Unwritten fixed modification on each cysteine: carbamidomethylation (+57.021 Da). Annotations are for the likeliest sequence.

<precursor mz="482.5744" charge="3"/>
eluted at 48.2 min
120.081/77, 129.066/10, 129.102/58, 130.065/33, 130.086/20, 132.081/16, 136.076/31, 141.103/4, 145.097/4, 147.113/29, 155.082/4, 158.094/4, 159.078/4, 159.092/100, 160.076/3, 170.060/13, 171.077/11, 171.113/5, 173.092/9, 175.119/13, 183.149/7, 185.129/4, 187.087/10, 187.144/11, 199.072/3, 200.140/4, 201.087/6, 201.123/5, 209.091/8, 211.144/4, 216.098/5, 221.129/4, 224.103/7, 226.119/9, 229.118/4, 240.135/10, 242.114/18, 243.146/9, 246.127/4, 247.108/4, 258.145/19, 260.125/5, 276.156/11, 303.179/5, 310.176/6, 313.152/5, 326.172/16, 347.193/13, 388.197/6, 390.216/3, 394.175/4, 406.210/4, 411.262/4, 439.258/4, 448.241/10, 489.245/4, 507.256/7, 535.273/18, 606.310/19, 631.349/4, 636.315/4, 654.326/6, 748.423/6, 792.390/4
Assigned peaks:
147.113 → y1 +K
276.156 → y2 +E
347.193 → y3 +A
448.241 → y4 +T
535.273 → y5 +S
606.310 → y6 +A
792.390 → y7 +W
243.146 → b2 +NK
406.210 → b3 +Y
507.256 → b4 +T
654.326 → b5 +F
129.102 → y1-H2O
130.086 → y1-NH3
258.145 → y2-H2O
226.119 → b2-NH3
388.197 → b3-H2O
489.245 → b4-H2O
636.315 → b5-H2O
145.097 → internal TA-CO
155.082 → internal TA-H2O
159.078 → internal AS
173.092 → internal TA
201.087 → internal AE
242.114 → internal AST-H2O
260.125 → internal AST
120.081 → Imm-F
136.076 → Imm-Y
159.092 → Imm-W
Matches:
* NKYTFWASTAEK (0.99)
Modified residues: none
Theoretical neutral mass: 1444.6987 Da
Backbone bonds with an ion: 10 of 11
Protein match: Rubrerythrin (TDE_0434, Q73QK9)
Taxon: Treponema denticola
Order not shown by the fragments: N1-K2

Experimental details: Sample source (organism): Treponema denticola ATCC 35405. Cleaved with trypsin. The fragmentation method was HCD, and the measurements were made on Q Exactive.